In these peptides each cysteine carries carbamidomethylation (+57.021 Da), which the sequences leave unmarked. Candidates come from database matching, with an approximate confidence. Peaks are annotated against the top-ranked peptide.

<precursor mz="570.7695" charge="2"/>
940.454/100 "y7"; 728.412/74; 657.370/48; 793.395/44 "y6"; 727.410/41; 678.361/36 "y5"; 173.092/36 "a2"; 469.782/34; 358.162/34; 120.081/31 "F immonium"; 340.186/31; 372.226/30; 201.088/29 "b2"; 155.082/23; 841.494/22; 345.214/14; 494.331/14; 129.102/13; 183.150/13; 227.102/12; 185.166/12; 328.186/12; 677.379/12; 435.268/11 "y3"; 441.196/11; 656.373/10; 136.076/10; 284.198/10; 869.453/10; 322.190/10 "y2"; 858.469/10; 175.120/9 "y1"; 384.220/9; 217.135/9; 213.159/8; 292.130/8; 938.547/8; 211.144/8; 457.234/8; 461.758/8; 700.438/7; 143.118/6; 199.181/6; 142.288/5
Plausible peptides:
1. AEFDNELFR (very high, 99%)
Modifications: none
Formula: C51H73N13O17
Error: -0.3 ppm
Share of listed intensity explained: 34%
Bonds covered: 6 of 8
Protein's organism: Trichoplusia ni
Precursor neutral mass: 1139.524 Da
Residues whose order the peaks leave open: A1-E2, N5-E6

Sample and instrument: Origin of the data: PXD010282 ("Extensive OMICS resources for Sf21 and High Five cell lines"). Species in the dataset: Spodoptera frugiperda and Trichoplusia ni. Conditions of this sample: strain: High Five; material: cells; extract: tryptic peptides, high pH reversed-phase prefractionated; method: MaxQuant Andromeda peak list, HCD FTMS. Proteins were proteolysed with trypsin. The software merged each recognised isotope cluster into one peak at charge 1.